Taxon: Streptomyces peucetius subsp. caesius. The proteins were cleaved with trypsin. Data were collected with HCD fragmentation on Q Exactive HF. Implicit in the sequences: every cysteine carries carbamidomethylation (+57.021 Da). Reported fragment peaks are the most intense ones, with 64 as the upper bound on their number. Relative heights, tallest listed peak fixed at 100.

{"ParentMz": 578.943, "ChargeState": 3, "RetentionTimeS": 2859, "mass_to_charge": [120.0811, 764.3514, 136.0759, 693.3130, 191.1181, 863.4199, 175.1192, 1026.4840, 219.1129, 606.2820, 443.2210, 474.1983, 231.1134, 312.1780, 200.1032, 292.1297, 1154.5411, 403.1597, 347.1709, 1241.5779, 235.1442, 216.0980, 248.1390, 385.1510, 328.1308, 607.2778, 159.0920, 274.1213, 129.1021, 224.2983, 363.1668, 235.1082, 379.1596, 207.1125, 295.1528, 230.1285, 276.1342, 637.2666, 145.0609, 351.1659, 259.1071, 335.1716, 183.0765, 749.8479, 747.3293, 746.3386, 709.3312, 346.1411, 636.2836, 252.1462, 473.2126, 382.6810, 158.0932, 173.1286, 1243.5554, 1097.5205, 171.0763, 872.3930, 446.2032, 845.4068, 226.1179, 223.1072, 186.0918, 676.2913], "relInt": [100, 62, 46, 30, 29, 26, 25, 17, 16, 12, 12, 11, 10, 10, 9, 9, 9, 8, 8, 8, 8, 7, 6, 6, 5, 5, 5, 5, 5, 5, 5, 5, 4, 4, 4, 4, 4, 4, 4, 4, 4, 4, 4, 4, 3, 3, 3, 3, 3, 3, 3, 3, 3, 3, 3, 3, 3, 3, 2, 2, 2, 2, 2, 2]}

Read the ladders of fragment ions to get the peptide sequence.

Precursor record: m/z 578.943 | charge 3+ | neutral mass 1733.807 Da.

The y-ion series, read from the C-terminus, with a start of 19.018 (water plus a proton):
y1 175.1192: +156.1014 = R
y2 312.1780: +137.0588 = H
y3 443.2210: +131.0430 = M
y4 606.2820: +163.0610 = Y
y5 693.3130: +87.0310 = S
y6 764.3514: +71.0384 = A
y7 863.4199: +99.0685 = V
y8 1026.4840: +163.0641 = Y
y9 1097.5205: +71.0365 = A
y10 1154.5411: +57.0206 = G
y11 1241.5779: +87.0368 = S
The last y ion falls 493.24 short of MH+, which corresponds to an unread stretch

Beginning at a proton (1.007), read the b ions from the N-terminus:
b2 219.1129: +218.1056 = possibly A + F
b3 347.1709: +128.0580 = Q
b ion 709.3312: +362.1603 = an unread stretch
b ion 872.3930: +163.0618 = Y

Joining the ladders at b 347.1709 and y 1241.5779: 147.07 = F

That gives {218.1056}QFSGAYVASYMHR; these steps do not settle the rest.

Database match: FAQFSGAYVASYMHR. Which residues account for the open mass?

218.1056 Da is FA, whose residues add up to 218.106.
Total: 1733.798 Da calculated, 1733.807 Da from the precursor.

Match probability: 99%
Matched peaks:
immonium F: 120.0811
y6: 764.3514
immonium Y: 136.0759
y5: 693.3130
a2: 191.1181
y7: 863.4199
y1: 175.1192
y8: 1026.4840
b2: 219.1129
y4: 606.2820
y3: 443.2210
y2: 312.1780
int. AQ: 200.1032
int. FSG: 292.1297
y10: 1154.5411
b3: 347.1709
y11: 1241.5779
int. SGA: 216.0980
int. QF-CO: 248.1390
int. FSG-H2O: 274.1213
int. QFS: 363.1668
int. FS: 235.1082
int. SGAY: 379.1596
int. FS-CO: 207.1125
y2-NH3: 295.1528
int. QF: 276.1342
int. SG: 145.0609
y13-H2O^2+: 749.8479
y6-NH3: 747.3293
y6-H2O: 746.3386
b7: 709.3312
y6^2+: 382.6810
y1-NH3: 158.0932
y9: 1097.5205
b8: 872.3930
y7-H2O: 845.4068
y5-NH3: 676.2913